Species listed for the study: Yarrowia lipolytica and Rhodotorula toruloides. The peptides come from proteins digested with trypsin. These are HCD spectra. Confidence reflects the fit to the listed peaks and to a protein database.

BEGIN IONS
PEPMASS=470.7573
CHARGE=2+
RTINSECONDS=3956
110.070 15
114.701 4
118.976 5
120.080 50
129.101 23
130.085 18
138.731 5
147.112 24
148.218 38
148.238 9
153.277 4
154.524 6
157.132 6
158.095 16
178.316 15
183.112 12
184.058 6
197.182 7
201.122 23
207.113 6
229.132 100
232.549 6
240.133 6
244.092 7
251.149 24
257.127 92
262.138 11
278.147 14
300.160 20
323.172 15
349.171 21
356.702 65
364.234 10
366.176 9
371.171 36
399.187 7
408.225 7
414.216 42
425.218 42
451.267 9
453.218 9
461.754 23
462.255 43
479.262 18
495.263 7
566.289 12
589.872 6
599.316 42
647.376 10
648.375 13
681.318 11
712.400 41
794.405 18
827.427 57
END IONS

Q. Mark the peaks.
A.
mz,ion
147.112,y1 +K
262.138,y2 +D
349.171,y3 +S
462.255,y4 +L
599.316,y5 +H
300.160,y5^2
712.400,y6 +L
356.702,y6^2
827.427,y7 +D
414.216,y7^2
479.262,b4
240.133,b4^2
794.405,b7 +LSD
129.101,y1-H2O
130.085,y1-NH3
201.122,a2
451.267,a4
461.754,parent-H2O^2
251.149,internal-LH
364.234,internal-LHL
366.176,internal-DLH
110.070,imm(H)

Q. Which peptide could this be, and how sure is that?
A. LDLHLSDK
Assignment confidence: 99%

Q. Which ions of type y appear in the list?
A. y1, y2, y3, y4, y5, y6 and y7.

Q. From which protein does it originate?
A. Uncharacterized protein (AAT19DRAFT_15463, A0A2T0A7K0, Rhodotorula toruloides), residues 558 to 565 (shared; other genes: 1).

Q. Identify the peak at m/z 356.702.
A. The annotation at m/z 356.702 is y6^2, which stands for the last 6 residues (LHLSDK), charge 2+.